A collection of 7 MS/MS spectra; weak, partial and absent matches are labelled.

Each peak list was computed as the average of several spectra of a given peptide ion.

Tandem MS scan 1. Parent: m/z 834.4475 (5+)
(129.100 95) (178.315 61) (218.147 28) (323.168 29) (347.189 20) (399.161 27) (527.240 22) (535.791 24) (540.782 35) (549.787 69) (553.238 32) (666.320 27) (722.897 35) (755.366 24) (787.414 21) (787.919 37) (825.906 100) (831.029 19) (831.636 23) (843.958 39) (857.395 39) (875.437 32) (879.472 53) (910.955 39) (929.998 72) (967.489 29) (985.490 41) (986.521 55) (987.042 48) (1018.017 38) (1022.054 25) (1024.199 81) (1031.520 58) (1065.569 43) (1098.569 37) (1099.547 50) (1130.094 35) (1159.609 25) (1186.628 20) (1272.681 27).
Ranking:
- PATIIRQVADNLAQRQVGMATLAVPIHNAEEAFNPNAVK [possible]
Peak identities:
(129.100 95)[y1-H2O] (178.315 61)[n/a] (218.147 28)[n/a] (323.168 29)[n/a] (347.189 20)[n/a] (399.161 27)[n/a] (527.240 22)[n/a] (535.791 24)[n/a] (540.782 35)[n/a] (549.787 69)[n/a] (553.238 32)[n/a] (666.320 27)[n/a] (722.897 35)[n/a] (755.366 24)[n/a] (787.414 21)[n/a] (787.919 37)[n/a] (825.906 100)[y15++] (831.029 19)[p-NH3^5] (831.636 23)[n/a] (843.958 39)[n/a] (857.395 39)[n/a] (875.437 32)[y16++] (879.472 53)[b16-H2O++] (910.955 39)[y17++] (929.998 72)[n/a] (967.489 29)[y18++] (985.490 41)[n/a] (986.521 55)[n/a] (987.042 48)[n/a] (1018.017 38)[y19++] (1022.054 25)[n/a] (1024.199 81)[n/a] (1031.520 58)[n/a] (1065.569 43)[b10] (1098.569 37)[n/a] (1099.547 50)[n/a] (1130.094 35)[n/a] (1159.609 25)[n/a] (1186.628 20)[n/a] (1272.681 27)[n/a].

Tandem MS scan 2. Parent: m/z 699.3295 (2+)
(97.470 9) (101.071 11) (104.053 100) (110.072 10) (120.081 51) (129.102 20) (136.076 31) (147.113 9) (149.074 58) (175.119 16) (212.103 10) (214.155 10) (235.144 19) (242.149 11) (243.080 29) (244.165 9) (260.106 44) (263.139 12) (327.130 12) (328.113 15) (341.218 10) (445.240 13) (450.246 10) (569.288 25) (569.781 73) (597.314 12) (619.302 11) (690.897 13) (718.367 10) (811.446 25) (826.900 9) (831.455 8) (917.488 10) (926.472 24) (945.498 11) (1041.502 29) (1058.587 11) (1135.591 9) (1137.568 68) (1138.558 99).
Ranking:
- MQPN[Deamidated]DITFFQR [confident]
Molecular formula: C62H92N16O19S | Protein match: N(4)-acetylcytidine amidohydrolase (yqfB, P67603)
Peak identities:
(97.470 9)[n/a] (101.071 11)[imm(Q)] (104.053 100)[imm(M)] (110.072 10)[n/a] (120.081 51)[imm(F)] (129.102 20)[n/a] (136.076 31)[n/a] (147.113 9)[n/a] (149.074 58)[n/a] (175.119 16)[y1] (212.103 10)[n/a] (214.155 10)[n/a] (235.144 19)[n/a] (242.149 11)[n/a] (243.080 29)[b2-NH3] (244.165 9)[n/a] (260.106 44)[b2] (263.139 12)[n/a] (327.130 12)[n/a] (328.113 15)[PN[Deamidated]D internal] (341.218 10)[n/a] (445.240 13)[n/a] (450.246 10)[y3] (569.288 25)[n/a] (569.781 73)[y9++] (597.314 12)[y4] (619.302 11)[n/a] (690.897 13)[n/a] (718.367 10)[n/a] (811.446 25)[y6] (826.900 9)[n/a] (831.455 8)[n/a] (917.488 10)[n/a] (926.472 24)[y7] (945.498 11)[n/a] (1041.502 29)[y8] (1058.587 11)[n/a] (1135.591 9)[n/a] (1137.568 68)[n/a] (1138.558 99)[y9].

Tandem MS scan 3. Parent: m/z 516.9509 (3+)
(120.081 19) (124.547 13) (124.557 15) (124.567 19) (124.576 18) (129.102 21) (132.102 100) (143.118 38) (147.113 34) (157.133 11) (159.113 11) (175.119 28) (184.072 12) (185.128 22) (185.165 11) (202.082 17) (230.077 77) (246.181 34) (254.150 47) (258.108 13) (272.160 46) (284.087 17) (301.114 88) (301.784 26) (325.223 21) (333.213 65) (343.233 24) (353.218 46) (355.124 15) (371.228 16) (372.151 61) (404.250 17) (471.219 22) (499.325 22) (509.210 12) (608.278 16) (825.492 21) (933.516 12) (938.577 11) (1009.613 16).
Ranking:
- NDAAVLLVDHQAGLL [probable]
Molecular formula: C68H113N19O22 | Protein match: Probable hydrolase YcaC (ycaC, P21367)
Peak identities:
(120.081 19)[n/a] (124.547 13)[n/a] (124.557 15)[n/a] (124.567 19)[n/a] (124.576 18)[n/a] (129.102 21)[n/a] (132.102 100)[y1] (143.118 38)[n/a] (147.113 34)[n/a] (157.133 11)[n/a] (159.113 11)[n/a] (175.119 28)[n/a] (184.072 12)[n/a] (185.128 22)[n/a] (185.165 11)[n/a] (202.082 17)[a2] (230.077 77)[b2] (246.181 34)[n/a] (254.150 47)[n/a] (258.108 13)[DAA internal] (272.160 46)[n/a] (284.087 17)[b3-NH3] (301.114 88)[b3] (301.784 26)[n/a] (325.223 21)[n/a] (333.213 65)[n/a] (343.233 24)[n/a] (353.218 46)[n/a] (355.124 15)[b4-NH3] (371.228 16)[n/a] (372.151 61)[b4] (404.250 17)[n/a] (471.219 22)[b5] (499.325 22)[n/a] (509.210 12)[n/a] (608.278 16)[n/a] (825.492 21)[n/a] (933.516 12)[n/a] (938.577 11)[n/a] (1009.613 16)[n/a].

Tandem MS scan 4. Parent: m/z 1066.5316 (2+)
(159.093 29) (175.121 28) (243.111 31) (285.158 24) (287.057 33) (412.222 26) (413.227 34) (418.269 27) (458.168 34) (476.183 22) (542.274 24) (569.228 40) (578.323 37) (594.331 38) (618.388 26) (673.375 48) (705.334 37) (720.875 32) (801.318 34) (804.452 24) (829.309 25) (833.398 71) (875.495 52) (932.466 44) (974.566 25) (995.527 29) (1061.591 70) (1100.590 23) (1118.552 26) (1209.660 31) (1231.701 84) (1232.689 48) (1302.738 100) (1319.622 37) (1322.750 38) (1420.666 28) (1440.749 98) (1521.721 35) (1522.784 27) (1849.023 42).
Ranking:
- NTTLFDPGWWQLPGSEKR [possible]
Peak identities:
(159.093 29)[imm(W)] (175.121 28)[y1] (243.111 31)[n/a] (285.158 24)[n/a] (287.057 33)[n/a] (412.222 26)[b4-H2O] (413.227 34)[n/a] (418.269 27)[n/a] (458.168 34)[n/a] (476.183 22)[n/a] (542.274 24)[y9-NH3++] (569.228 40)[n/a] (578.323 37)[n/a] (594.331 38)[n/a] (618.388 26)[n/a] (673.375 48)[y6] (705.334 37)[n/a] (720.875 32)[y12++] (801.318 34)[n/a] (804.452 24)[n/a] (829.309 25)[n/a] (833.398 71)[n/a] (875.495 52)[n/a] (932.466 44)[n/a] (974.566 25)[n/a] (995.527 29)[n/a] (1061.591 70)[n/a] (1100.590 23)[y9] (1118.552 26)[n/a] (1209.660 31)[n/a] (1231.701 84)[n/a] (1232.689 48)[n/a] (1302.738 100)[n/a] (1319.622 37)[n/a] (1322.750 38)[n/a] (1420.666 28)[n/a] (1440.749 98)[y12] (1521.721 35)[n/a] (1522.784 27)[n/a] (1849.023 42)[n/a].

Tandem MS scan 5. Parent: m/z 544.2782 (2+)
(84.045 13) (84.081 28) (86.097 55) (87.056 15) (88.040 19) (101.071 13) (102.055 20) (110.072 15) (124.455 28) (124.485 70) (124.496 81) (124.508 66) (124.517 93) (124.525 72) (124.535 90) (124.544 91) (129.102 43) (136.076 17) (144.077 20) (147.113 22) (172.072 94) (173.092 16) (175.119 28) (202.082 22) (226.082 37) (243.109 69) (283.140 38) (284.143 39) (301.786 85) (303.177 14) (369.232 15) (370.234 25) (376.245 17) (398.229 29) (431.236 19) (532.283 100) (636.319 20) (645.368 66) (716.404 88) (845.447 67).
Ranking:
- NGAEAITQQR [confident]
Molecular formula: C43H74N16O17 | Protein match: HTH-type transcriptional regulator UlaR (ulaR, P0A9W0)
Peak identities:
(84.045 13)[imm(E-H2O)] (84.081 28)[n/a] (86.097 55)[imm(L/I)] (87.056 15)[a1] (88.040 19)[n/a] (101.071 13)[imm(Q)] (102.055 20)[imm(E)] (110.072 15)[n/a] (124.455 28)[n/a] (124.485 70)[n/a] (124.496 81)[n/a] (124.508 66)[n/a] (124.517 93)[n/a] (124.525 72)[n/a] (124.535 90)[n/a] (124.544 91)[n/a] (129.102 43)[n/a] (136.076 17)[n/a] (144.077 20)[a2] (147.113 22)[n/a] (172.072 94)[b2] (173.092 16)[n/a] (175.119 28)[y1] (202.082 22)[n/a] (226.082 37)[b3-NH3] (243.109 69)[b3] (283.140 38)[n/a] (284.143 39)[n/a] (301.786 85)[n/a] (303.177 14)[y2] (369.232 15)[n/a] (370.234 25)[n/a] (376.245 17)[n/a] (398.229 29)[n/a] (431.236 19)[y3] (532.283 100)[y4] (636.319 20)[n/a] (645.368 66)[y5] (716.404 88)[y6] (845.447 67)[y7].

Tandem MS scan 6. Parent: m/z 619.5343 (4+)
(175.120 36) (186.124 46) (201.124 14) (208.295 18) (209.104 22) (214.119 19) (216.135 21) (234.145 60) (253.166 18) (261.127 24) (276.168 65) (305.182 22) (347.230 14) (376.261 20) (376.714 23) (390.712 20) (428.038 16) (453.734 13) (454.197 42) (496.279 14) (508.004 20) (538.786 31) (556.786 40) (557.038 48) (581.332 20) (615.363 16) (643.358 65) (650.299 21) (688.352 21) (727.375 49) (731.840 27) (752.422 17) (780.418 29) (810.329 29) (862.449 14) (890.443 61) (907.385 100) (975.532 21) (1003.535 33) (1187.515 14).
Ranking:
- NVLMTDAHMPPHQHGSHHGDTR [possible]
Peak identities:
(175.120 36)[y1] (186.124 46)[a2] (201.124 14)[n/a] (208.295 18)[n/a] (209.104 22)[n/a] (214.119 19)[b2] (216.135 21)[n/a] (234.145 60)[n/a] (253.166 18)[n/a] (261.127 24)[n/a] (276.168 65)[y2] (305.182 22)[n/a] (347.230 14)[n/a] (376.261 20)[n/a] (376.714 23)[n/a] (390.712 20)[n/a] (428.038 16)[n/a] (453.734 13)[n/a] (454.197 42)[n/a] (496.279 14)[n/a] (508.004 20)[n/a] (538.786 31)[n/a] (556.786 40)[n/a] (557.038 48)[n/a] (581.332 20)[n/a] (615.363 16)[n/a] (643.358 65)[n/a] (650.299 21)[n/a] (688.352 21)[n/a] (727.375 49)[n/a] (731.840 27)[y13++] (752.422 17)[n/a] (780.418 29)[n/a] (810.329 29)[n/a] (862.449 14)[n/a] (890.443 61)[n/a] (907.385 100)[n/a] (975.532 21)[n/a] (1003.535 33)[n/a] (1187.515 14)[n/a].

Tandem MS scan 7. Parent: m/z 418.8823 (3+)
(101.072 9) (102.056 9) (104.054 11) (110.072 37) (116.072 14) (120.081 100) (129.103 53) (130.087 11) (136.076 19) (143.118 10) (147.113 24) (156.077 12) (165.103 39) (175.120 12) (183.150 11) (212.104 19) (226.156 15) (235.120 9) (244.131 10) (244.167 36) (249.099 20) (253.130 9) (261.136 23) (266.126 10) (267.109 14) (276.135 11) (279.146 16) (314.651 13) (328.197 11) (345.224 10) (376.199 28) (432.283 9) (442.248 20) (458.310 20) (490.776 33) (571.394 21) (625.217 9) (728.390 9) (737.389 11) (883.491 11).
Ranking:
- NHEEDVVTALK [probable]
Molecular formula: C53H87N15O20 | Protein match: Nitrate/nitrite response regulator protein NarL (narL, P0AF28)
Peak identities:
(101.072 9)[n/a] (102.056 9)[imm(E)] (104.054 11)[n/a] (110.072 37)[imm(H)] (116.072 14)[n/a] (120.081 100)[n/a] (129.103 53)[y1-H2O] (130.087 11)[y1-NH3] (136.076 19)[n/a] (143.118 10)[n/a] (147.113 24)[y1] (156.077 12)[n/a] (165.103 39)[n/a] (175.120 12)[n/a] (183.150 11)[n/a] (212.104 19)[n/a] (226.156 15)[n/a] (235.120 9)[n/a] (244.131 10)[n/a] (244.167 36)[n/a] (249.099 20)[n/a] (253.130 9)[n/a] (261.136 23)[n/a] (266.126 10)[n/a] (267.109 14)[n/a] (276.135 11)[n/a] (279.146 16)[n/a] (314.651 13)[n/a] (328.197 11)[n/a] (345.224 10)[n/a] (376.199 28)[n/a] (432.283 9)[y4] (442.248 20)[n/a] (458.310 20)[n/a] (490.776 33)[n/a] (571.394 21)[n/a] (625.217 9)[b5] (728.390 9)[n/a] (737.389 11)[n/a] (883.491 11)[n/a].

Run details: The sample was sourced from Escherichia coli. Precursors were fragmented using HCD.